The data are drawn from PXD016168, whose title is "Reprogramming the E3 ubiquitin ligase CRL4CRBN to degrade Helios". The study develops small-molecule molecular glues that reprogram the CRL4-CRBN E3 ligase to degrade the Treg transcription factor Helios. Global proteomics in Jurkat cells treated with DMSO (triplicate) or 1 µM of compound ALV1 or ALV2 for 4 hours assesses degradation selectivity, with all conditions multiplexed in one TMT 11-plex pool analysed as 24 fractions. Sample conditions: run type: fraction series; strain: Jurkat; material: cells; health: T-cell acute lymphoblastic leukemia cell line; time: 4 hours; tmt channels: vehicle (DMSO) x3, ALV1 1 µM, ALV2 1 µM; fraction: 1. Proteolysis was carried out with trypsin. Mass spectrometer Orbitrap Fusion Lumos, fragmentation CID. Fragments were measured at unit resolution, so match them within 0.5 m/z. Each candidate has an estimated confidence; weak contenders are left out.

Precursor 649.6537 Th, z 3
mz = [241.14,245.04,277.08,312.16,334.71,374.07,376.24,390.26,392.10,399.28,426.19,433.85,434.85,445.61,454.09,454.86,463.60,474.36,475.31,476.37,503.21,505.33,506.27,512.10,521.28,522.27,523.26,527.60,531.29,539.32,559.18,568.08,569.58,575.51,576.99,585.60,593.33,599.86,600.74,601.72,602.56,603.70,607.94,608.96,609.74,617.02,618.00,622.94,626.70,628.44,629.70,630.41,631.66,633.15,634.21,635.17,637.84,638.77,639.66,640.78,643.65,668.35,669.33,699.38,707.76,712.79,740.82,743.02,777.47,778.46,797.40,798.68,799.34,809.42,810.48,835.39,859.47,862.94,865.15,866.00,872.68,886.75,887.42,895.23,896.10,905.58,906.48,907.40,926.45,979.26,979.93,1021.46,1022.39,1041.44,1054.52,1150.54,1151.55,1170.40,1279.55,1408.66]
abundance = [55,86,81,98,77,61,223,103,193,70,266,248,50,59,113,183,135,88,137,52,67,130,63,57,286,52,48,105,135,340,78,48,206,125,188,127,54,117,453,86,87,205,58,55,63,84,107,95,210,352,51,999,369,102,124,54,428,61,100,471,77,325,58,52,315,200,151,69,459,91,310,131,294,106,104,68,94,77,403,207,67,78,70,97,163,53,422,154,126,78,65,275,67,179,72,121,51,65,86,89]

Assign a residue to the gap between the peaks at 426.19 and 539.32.
Observed 113.13, residue mass 113.08, matched to leucine or isoleucine (L/I).

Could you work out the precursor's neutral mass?
1945.939 Da, i.e. (m/z − 1.00728) × 3.

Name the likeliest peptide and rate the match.
[TMT6plex]-PFGVFEDEEELNHR
Confidence: 99%

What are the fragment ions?
312.16,y2
426.19,y3
539.32,y4
668.35,y5
334.71,y5++
797.40,y6
399.28,y6++
926.45,y7
463.60,y7++
1041.44,y8
1170.40,y9
474.36,b2
531.29,b3
630.41,b4
777.47,b5
906.48,b6
1021.46,b7
1150.54,b8
1279.55,b9
640.78,b9++
1408.66,b10
454.86,y7-H2O++
809.42,b12-H2O++
521.28,y8++ or y4-H2O
669.33,y5 iso1
778.46,b5 iso1
907.40,b6 iso1
1022.39,b7 iso1
1151.55,b8 iso1